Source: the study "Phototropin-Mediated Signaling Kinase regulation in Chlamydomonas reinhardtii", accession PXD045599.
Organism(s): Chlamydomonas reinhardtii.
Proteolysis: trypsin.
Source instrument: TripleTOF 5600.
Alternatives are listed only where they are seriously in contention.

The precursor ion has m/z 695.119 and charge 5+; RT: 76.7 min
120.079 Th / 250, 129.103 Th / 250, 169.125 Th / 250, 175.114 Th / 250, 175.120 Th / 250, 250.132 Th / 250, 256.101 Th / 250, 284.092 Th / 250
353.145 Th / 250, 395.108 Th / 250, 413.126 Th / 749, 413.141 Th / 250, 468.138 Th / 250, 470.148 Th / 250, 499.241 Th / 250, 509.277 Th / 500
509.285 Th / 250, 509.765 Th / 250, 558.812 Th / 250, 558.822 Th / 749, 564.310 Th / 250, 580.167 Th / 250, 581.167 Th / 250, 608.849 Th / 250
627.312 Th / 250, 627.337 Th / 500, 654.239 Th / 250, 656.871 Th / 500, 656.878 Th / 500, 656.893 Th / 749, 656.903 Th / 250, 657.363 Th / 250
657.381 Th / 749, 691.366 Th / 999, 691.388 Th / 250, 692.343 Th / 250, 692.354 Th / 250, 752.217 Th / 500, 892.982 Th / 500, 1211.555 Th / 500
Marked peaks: 691.366 [y_7], 558.822 [y_11(2+)], 656.878 [y_13(2+)], 1211.555 [b_12-H3PO4], 120.079 [imm(F)], 175.120 [y_1], 509.285 [y_10(2+)], 580.167 [internal PS(ph)DAE]
Rank 1: VPM(ox)S(ph)PVGSDDEVPS(ph)DAEGDVPVVGIRPSGGAFR
How sure: outside chance, 35%
Other candidates: VPM(ox)S(ph)PVGS(ph)DDEVPSDAEGDVPVVGIRPSGGAFR (outside chance, 15%); VPM(ox)SPVGS(ph)DDEVPS(ph)DAEGDVPVVGIRPSGGAFR (outside chance, 10%); something unlisted (uncertain, 40%)
These differ only in where the modification sits.